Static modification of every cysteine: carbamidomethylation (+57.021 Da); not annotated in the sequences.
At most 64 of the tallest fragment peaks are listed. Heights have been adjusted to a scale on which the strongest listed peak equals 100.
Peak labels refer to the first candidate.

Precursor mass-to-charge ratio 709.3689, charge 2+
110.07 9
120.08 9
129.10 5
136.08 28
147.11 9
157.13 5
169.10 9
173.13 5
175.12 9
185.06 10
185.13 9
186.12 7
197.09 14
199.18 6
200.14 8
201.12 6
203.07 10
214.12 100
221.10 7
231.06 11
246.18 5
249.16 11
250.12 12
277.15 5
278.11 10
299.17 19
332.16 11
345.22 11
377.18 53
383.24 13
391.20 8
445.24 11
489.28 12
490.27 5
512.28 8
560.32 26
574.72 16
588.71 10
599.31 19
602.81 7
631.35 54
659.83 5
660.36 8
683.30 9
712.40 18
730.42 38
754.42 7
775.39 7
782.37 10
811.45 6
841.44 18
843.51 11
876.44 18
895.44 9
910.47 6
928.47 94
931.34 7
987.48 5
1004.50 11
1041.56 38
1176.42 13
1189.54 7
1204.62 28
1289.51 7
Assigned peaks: [(147.11, "y(1)"), (246.18, "y(2)"), (383.24, "y(3)"), (512.28, "y(4)"), (599.31, "y(5)"), (712.40, "y(6)"), (841.44, "y(7)"), (928.47, "y(8)"), (1041.56, "y(9)"), (1204.62, "y(10)"), (602.81, "y(10)++"), (659.83, "y(11)++"), (214.12, "b(2)"), (377.18, "b(3)"), (129.10, "y(1)-H2O"), (910.47, "y(8)-H2O"), (197.09, "b(2)-NH3"), (186.12, "a(2)"), (173.13, "LS-CO internal"), (201.12, "LS internal"), (249.16, "YL-CO internal"), (250.12, "NY-CO internal"), (277.15, "YL internal"), (278.11, "NY internal"), (391.20, "NYL internal"), (110.07, "immonium H"), (136.08, "immonium Y")]
Leading candidate: VNYLSELSEHVK
Certainty: 0.99
Molecular formula: C63H100N16O21
Monoisotopic mass: 1416.7249 Da
Error: -1.2 ppm
Share of listed intensity explained: 55%
Cleavages seen: 11 of 11
From protein: Rho GTPase-activating protein 1 (ARHGAP1, Q07960)
Residues: 189-200
Organism: Homo sapiens

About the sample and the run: Taxon: Homo sapiens. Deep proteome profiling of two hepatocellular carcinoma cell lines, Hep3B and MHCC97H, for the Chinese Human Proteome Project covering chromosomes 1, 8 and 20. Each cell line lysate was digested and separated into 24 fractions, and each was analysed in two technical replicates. Experimental condition: run type: fraction series; strain: Hep3B; material: cells; health: hepatocellular carcinoma; method: Q Exactive, data-dependent LC-MS/MS; fraction: fraction 6. Fragmented using HCD.